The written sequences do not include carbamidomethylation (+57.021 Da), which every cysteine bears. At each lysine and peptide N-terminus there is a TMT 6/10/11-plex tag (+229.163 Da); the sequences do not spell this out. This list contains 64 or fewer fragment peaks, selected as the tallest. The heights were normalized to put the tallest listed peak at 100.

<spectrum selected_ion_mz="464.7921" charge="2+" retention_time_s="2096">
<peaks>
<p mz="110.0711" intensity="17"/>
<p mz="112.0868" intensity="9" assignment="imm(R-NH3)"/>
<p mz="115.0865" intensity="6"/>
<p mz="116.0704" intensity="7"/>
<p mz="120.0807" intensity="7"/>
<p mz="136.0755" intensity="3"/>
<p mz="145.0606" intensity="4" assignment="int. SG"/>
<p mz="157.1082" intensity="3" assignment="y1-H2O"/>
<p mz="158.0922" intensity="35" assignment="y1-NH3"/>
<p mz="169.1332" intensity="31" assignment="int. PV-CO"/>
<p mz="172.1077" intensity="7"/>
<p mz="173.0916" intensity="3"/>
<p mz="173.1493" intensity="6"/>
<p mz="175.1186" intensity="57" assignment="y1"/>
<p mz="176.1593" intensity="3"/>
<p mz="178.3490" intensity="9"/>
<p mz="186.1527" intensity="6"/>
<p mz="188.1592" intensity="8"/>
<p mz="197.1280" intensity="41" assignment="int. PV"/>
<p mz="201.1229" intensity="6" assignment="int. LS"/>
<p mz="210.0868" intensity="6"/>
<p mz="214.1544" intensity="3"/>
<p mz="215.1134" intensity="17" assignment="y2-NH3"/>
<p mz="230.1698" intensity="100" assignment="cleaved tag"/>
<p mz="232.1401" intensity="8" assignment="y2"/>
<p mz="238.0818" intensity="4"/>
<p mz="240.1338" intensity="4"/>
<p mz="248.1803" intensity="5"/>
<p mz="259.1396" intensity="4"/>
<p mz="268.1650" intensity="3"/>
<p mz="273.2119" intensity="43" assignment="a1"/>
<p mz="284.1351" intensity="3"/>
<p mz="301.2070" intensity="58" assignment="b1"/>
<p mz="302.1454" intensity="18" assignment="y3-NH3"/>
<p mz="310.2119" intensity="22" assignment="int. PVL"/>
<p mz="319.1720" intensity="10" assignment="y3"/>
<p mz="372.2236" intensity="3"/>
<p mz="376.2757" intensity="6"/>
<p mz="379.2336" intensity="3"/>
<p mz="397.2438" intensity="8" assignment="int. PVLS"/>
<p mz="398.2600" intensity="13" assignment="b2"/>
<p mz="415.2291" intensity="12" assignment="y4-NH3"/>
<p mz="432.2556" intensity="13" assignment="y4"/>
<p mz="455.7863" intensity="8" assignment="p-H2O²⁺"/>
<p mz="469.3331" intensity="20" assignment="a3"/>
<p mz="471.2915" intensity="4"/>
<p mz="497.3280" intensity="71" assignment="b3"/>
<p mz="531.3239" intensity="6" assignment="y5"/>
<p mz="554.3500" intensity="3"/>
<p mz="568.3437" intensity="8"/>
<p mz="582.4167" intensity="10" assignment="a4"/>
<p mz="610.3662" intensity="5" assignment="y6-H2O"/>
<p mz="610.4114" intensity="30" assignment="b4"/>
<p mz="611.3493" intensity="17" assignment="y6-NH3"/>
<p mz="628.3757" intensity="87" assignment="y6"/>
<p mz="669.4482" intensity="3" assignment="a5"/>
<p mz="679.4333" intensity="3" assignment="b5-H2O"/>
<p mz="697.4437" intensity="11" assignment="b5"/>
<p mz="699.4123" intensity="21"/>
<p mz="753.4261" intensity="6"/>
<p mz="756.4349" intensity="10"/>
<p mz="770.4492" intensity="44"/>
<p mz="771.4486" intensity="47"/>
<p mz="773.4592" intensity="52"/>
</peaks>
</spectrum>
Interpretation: APVLSGR
Confidence: 99%
Theoretical neutral mass: 927.5705 Da
Cleavages seen: 6 of 6
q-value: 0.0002
Organism: Homo sapiens
Neutral mass: 927.570 Da
Order taken from the database: none

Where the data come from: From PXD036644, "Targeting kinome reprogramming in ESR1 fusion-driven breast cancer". Organisms in this study: Homo sapiens and Mus musculus. Sample conditions: material: patient-derived xenograft tumor; clinical group: ER-positive breast cancer; fraction: 04. Proteins were subjected to digestion with trypsin. For these measurements the instrument was LTQ Orbitrap and fragmentation was done by HCD.